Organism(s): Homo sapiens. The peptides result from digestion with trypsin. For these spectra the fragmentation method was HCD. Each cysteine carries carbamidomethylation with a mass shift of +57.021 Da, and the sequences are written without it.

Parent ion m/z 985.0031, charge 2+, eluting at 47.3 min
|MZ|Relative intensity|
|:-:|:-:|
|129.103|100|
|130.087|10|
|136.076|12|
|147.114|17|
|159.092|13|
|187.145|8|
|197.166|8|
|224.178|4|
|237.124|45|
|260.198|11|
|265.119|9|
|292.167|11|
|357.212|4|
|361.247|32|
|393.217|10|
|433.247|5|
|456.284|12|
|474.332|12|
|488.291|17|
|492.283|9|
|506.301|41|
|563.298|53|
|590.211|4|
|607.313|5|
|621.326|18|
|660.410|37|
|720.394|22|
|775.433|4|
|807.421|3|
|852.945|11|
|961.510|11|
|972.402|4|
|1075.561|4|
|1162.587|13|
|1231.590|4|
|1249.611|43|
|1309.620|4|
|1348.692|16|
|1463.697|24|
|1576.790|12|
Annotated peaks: y1 +K 147.114; y2 +I 260.198; y3 +T 361.247; y4 +I 474.332; y5 +W 660.410; y6 +D 775.433; y8 +GE 961.510; y9 +N 1075.561; y10 +S 1162.587; y11 +S 1249.611; y12 +V 1348.692; y13 +D 1463.697; y14 +I 1576.790; y15^2 +K 852.945; b2 +TY 265.119; b3 +K 393.217; b4 +I 506.301; b5 +D 621.326; b6 +V 720.394; b7 +S 807.421; y1-H2O 129.103; y1-NH3 130.087; y11-H2O 1231.590; b4-H2O 488.291; a2 237.124; int. YK 292.167; int. KID 357.212; int. KIDV 456.284; imm. Y 136.076; imm. W 159.092
Sequences that fit:
#1 TYKIDVSSNGEDWITIK, probability 0.99
Mods: none
Calculated mass: 1967.9840 Da
Backbone bonds with an ion: 14 of 16
Neutral mass: 1967.992 Da
Residues the ladder does not order: T1-Y2, G10-E11